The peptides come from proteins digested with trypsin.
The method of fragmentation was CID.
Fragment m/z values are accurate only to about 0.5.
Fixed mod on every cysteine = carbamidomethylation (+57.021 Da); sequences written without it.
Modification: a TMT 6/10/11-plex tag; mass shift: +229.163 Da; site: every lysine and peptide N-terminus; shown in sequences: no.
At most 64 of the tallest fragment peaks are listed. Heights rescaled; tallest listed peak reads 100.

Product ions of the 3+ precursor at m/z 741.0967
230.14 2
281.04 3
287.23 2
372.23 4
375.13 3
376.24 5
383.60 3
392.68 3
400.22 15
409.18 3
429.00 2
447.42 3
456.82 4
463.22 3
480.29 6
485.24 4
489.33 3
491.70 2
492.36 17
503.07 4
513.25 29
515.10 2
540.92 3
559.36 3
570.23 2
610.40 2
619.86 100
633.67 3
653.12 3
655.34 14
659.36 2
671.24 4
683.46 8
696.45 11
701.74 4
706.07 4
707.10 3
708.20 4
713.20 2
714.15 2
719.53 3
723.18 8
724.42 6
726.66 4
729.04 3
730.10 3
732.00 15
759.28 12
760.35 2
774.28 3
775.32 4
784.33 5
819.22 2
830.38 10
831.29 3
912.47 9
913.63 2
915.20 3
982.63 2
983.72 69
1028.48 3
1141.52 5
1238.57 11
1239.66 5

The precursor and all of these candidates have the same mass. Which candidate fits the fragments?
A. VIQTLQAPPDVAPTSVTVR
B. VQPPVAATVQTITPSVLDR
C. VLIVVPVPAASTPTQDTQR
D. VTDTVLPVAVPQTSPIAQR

The answer is A. Matches (b and y ions) = 14 for A, 1 for B, 2 for C and 2 for D.

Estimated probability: 0.99
Ion assignments: y3 (375.13), y5(2+) (281.04), y7 (759.28), y8 (830.38), y11 (1141.52), y12 (1238.57), y12(2+) (619.86), y13(2+) (655.34), y14(2+) (719.53), b3 (570.23), b4 (671.24), b5 (784.33), b6 (912.47), b7 (983.72), b7(2+) (492.36), b11(2+) (696.45), b12(2+) (732.00), y7 M+1 (760.35), y8 M+1 (831.29), b6 M+1 (913.63), y12 M+1 (1239.66)